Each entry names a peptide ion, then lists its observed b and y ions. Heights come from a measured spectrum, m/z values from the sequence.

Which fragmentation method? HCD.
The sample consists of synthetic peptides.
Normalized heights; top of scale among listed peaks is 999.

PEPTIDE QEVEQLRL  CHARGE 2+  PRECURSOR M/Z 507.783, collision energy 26
132.102	69	y1
258.108	301	b2
288.203	339	y2
329.698	46	y5++
357.177	117	b3
379.232	158	y6++
401.287	395	y3
442.235	282	b7++
486.219	46	b4
529.346	682	y4
658.388	999	y5
757.457	773	y6
886.499	105	y7

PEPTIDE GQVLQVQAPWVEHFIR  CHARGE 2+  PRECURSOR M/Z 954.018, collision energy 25
175.119	96	y1
186.087	231	b2
285.156	460	b3
288.203	43	y2
398.240	188	b4
435.271	77	y3
526.298	172	b5
542.290	9	y8++
572.330	156	y4
577.809	10	y9++
625.367	284	b6
641.838	11	y10++
691.372	45	y11++
701.373	152	y5
753.425	107	b7
755.402	108	y12++
800.441	52	y6
811.944	239	y13++
824.462	301	b8
861.478	101	y14++
925.507	7	y15++
986.521	30	y7
1083.573	999	y8
1107.595	19	b10
1154.611	459	y9
1206.663	31	b11
1282.669	587	y10
1335.706	16	b12
1381.738	326	y11
1472.765	26	b13
1509.796	201	y12
1619.833	23	b14
1622.880	73	y13
1732.917	32	b15

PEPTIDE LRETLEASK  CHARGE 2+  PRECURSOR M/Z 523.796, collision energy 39
147.113	557	y1
234.145	567	y2
270.192	60	b2
305.182	272	y3
371.708	94	b6++
399.235	52	b3
434.225	53	y4
500.283	181	b4
613.367	318	b5
648.356	40	y6
742.409	999	b6
777.399	35	y7
813.446	420	b7
900.479	214	b8